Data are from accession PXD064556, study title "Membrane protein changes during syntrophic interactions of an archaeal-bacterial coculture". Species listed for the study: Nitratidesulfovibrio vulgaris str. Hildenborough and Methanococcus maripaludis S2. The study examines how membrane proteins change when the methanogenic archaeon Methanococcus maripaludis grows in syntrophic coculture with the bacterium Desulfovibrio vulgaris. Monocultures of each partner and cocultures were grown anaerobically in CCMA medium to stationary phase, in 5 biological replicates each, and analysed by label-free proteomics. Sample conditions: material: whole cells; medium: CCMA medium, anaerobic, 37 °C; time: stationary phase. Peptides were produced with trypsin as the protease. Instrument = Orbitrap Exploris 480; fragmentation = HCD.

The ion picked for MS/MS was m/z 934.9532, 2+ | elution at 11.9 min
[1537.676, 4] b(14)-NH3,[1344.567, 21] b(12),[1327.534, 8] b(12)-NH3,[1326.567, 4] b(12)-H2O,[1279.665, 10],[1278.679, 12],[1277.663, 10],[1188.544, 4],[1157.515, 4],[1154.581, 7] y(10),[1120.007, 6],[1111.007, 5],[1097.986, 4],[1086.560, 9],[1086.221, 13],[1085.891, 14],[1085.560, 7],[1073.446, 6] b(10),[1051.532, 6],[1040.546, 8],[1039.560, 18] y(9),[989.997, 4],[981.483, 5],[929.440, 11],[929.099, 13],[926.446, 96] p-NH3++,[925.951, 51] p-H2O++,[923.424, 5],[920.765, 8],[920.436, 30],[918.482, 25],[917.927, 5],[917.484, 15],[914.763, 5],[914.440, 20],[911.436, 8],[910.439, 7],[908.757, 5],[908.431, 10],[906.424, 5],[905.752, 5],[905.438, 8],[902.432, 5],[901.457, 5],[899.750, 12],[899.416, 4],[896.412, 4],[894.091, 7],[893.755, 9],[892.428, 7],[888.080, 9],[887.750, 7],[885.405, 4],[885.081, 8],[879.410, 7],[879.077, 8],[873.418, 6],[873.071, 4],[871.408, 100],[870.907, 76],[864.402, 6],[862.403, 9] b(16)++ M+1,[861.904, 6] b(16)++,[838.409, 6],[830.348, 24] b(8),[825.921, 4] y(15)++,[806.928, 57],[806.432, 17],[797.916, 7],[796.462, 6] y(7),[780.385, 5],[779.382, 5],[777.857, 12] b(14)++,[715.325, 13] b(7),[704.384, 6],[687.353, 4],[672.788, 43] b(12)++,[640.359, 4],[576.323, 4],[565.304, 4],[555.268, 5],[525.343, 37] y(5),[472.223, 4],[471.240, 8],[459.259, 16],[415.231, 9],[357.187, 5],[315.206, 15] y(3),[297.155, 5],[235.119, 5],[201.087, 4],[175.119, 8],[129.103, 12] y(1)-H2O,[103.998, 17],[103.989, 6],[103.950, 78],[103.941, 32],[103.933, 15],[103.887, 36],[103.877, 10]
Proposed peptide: SMGPARDDNERDPLPAK
Estimated confidence: 99%
PTMs: none | Calculated monoisotopic mass: 1867.8847 Da | Cleavages seen: 7 of 16 | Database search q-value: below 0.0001 | Protein match: D-lactate dehydrogenase (cytochrome) (DVU_0253, Q72FG1) | Location: 720-736 | Organism: Nitratidesulfovibrio vulgaris | Neutral mass: 1867.892 Da